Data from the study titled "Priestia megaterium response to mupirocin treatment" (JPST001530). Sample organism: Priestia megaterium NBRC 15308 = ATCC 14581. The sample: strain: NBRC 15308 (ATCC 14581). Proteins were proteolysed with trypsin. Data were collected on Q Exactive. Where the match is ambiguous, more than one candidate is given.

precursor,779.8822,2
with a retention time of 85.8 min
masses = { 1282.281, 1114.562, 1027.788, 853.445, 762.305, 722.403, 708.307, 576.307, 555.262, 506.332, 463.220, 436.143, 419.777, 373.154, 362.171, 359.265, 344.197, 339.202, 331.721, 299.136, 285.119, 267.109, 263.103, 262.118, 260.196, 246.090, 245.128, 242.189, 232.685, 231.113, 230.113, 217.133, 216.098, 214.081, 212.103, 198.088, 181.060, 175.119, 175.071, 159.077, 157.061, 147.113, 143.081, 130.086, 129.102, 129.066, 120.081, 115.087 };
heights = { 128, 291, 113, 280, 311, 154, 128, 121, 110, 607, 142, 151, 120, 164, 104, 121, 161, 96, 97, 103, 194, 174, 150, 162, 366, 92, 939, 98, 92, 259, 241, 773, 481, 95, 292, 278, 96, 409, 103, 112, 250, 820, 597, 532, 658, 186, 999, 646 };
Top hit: AASSQFNMTDFVIK
P(correct): 0.99
Monoisotopic mass: 1557.7497 Da | Share of listed intensity explained: 63% | From protein: Putative pyruvate, phosphate dikinase regulatory protein (BG04_1536, A0A0B6AGQ5) | Protein positions: 23-36 | Order not fixed by the main ion series: S4-Q5, F6-N7, T9-D10
Labelled peaks:
m/z 147.113: y(1)
m/z 260.196: y(2)
m/z 359.265: y(3)
m/z 506.332: y(4)
m/z 722.403: y(6)
m/z 853.445: y(7)
m/z 1114.562: y(9)
m/z 143.081: b(2)
m/z 230.113: b(3)
m/z 129.102: y(1)-H2O
m/z 130.086: y(1)-NH3
m/z 212.103: b(3)-H2O
m/z 299.136: b(4)-H2O
m/z 115.087: a(2)
m/z 157.061: internal SS-H2O
m/z 159.077: internal AS
m/z 175.071: internal SS
m/z 198.088: internal SQ-H2O
m/z 216.098: internal SQ
m/z 246.090: internal NM
m/z 262.118: internal FN
m/z 263.103: internal DF
m/z 362.171: internal DFV
m/z 463.220: internal TDFV
m/z 120.081: immonium F